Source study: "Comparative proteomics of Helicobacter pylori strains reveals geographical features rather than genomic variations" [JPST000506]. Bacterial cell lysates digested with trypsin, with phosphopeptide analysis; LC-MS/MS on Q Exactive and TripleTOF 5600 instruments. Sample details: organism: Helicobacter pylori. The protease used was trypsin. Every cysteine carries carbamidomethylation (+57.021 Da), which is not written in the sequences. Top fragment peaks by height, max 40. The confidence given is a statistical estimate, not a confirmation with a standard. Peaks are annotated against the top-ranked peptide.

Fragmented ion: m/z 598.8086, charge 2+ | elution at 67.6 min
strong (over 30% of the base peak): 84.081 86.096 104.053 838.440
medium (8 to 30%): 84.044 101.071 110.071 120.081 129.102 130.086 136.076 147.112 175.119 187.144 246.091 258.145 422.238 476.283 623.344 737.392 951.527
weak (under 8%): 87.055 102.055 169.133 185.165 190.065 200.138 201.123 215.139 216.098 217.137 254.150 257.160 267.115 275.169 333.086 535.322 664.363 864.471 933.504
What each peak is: 86.096 is immonium L/I | 104.053 is immonium M | 838.440 is y7+ | 120.081 is immonium F | 737.392 is y6+ | 246.091 is b3+ | 175.119 is y1+ | 623.344 is y5+ | 476.283 is y4+ | 951.527 is y8+ | 187.144 is LT-CO internal | 87.055 is a2+ | 216.098 is TN internal | 933.504 is y8-H2O+ | 215.139 is LT internal
Putative peptide: GGMLTNFSTIR
Confidence in the match: 0.99
Mods: none
Elemental formula: C51H85N15O16S
Error: +0.6 ppm
Matched intensity: 62%
Bonds covered: 6 of 10
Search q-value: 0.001
From protein: Small ribosomal subunit protein uS2 (rpsB, P56009)
Observed mass: 1195.603 Da
Peptide ends: one end was not made by the enzyme